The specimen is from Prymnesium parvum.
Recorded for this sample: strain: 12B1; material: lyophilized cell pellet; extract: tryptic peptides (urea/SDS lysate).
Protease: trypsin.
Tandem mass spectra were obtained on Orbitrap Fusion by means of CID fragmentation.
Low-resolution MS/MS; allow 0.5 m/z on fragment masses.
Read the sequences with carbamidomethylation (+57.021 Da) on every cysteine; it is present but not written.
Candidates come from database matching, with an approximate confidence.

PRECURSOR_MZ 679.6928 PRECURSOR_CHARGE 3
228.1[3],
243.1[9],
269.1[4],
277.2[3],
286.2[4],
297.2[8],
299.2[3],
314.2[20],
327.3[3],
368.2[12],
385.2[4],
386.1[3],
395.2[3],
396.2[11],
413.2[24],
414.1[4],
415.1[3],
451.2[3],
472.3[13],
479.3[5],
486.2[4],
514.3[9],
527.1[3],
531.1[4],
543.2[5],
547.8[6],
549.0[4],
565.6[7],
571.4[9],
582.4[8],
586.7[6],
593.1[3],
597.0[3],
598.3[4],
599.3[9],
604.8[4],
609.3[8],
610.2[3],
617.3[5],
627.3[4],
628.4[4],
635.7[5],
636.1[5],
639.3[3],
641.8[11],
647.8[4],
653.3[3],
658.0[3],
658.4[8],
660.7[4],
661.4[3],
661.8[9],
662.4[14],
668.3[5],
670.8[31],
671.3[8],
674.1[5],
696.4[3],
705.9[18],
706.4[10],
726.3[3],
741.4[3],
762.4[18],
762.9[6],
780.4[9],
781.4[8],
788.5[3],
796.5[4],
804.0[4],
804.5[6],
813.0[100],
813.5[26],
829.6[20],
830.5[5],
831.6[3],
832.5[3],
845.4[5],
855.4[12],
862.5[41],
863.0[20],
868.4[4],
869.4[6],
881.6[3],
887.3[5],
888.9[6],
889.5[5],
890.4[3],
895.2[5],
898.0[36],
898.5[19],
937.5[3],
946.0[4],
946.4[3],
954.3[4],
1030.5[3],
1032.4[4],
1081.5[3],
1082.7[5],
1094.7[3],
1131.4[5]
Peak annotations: y14(2+) (813.0), y15(2+) (862.5), y16(2+) (898.0), b5 (413.2), y7 (829.6), b4 (314.2), y13(2+) (762.4), y12(2+) (705.9), y11(2+) (662.4), y4 (472.3), y17(3+) (641.8), b5-NH3 (396.2), b3 (243.1), y16(3+) or a7 (599.3), b6 (514.3), b7-H2O (609.3), b4-NH3 (297.2), y9(2+) (547.8), y7+i (830.5), b18(2+) (946.0), b7 (627.3), b5+i (414.1), y9 (1094.7), b7-H2O+i (610.2), b8-H2O (696.4)
Possible identities:
  GGQAVTLSNDHKPFLPVEK (prob. 99%)
Modifications: none | Calculated monoisotopic mass: 2036.0691 Da | Mass error: -6.1 ppm | Matched intensity: 48% | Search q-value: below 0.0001 | Source protein: PPM-type phosphatase domain-containing protein (AB1Y20_010151, A0AB34K2U0) | Residues: 156-174 | Taxon: Prymnesium parvum | Stretches of unproven order: N9-D10, H11-K12, P13-L15, P16-E18